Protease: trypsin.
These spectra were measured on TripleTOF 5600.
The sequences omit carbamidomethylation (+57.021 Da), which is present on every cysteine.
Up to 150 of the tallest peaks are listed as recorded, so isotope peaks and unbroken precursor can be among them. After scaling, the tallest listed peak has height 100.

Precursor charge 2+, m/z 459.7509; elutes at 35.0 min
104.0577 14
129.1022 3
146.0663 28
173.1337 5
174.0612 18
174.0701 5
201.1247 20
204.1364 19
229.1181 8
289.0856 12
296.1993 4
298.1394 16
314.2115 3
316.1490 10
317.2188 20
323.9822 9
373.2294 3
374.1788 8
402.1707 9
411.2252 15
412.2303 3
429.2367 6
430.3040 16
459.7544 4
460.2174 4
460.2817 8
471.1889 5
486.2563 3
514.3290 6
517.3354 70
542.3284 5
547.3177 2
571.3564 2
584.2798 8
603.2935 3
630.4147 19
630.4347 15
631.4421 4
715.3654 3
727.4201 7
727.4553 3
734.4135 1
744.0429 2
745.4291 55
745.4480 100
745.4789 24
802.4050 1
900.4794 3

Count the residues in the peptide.
It has 8 residues.

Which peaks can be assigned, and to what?
204.1364 y2
317.2188 y3
430.3040 y4
517.3354 y5
630.4147 y6
745.4480 y7
373.2294 y7^2
174.0612 b1
289.0856 b2
402.1707 b3
715.3654 b6
129.1022 y1-H2O
471.1889 b4-H2O
584.2798 b5-H2O
146.0663 a1
374.1788 a3
459.7544 precursor^2
201.1247 IS internal
229.1181 DI internal
298.1394 DIS-H2O internal
316.1490 DIS internal
429.2367 DISL internal

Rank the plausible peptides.
1) (+42.01)-MDISLLGK (very high)

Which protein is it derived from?
Tropinone reductase 1 (TcWFU_003337, A0ABR4QQB0, Taenia crassiceps), residues 1 to 8 (shared; other genes: 1).

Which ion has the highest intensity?
m/z 745.4480 is assigned as y7, that is, the last 7 residues (DISLLGK), charge 1+.

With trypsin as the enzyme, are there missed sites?
Zero missed sites.